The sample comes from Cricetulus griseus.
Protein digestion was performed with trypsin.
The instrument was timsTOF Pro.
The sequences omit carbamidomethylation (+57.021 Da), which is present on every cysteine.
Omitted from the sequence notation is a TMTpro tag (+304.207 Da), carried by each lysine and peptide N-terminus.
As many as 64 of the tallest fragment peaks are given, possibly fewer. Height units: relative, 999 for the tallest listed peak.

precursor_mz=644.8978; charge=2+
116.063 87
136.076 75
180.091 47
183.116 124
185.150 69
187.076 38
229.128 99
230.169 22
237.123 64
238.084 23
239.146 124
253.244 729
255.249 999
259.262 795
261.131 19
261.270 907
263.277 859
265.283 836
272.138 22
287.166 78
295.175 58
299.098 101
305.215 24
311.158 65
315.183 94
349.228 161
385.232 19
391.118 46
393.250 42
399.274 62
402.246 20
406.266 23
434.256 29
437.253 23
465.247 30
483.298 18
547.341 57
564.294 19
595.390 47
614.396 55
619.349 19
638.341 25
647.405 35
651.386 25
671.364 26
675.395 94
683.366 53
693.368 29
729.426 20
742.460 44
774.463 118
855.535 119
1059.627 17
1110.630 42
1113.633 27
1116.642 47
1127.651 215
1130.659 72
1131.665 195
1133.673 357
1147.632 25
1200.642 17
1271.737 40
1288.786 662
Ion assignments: y3 402.246 | y5 614.396 | y6 742.460 | y7 855.535 | b1 434.256 | b2 547.341 | b3 675.395 | b4 774.463 | y2-NH3 272.138 | a1 406.266 | a3 647.405 | prec 1288.786 | tag ion 305.215
Peptide matches:
1. ELQVILNR - 90%
Modified residues: only the fixed ones | Theoretical neutral mass: 1287.7835 Da | Precursor mass error: -1.9 ppm | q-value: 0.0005 | Order not fixed by the main ion series: L6-R8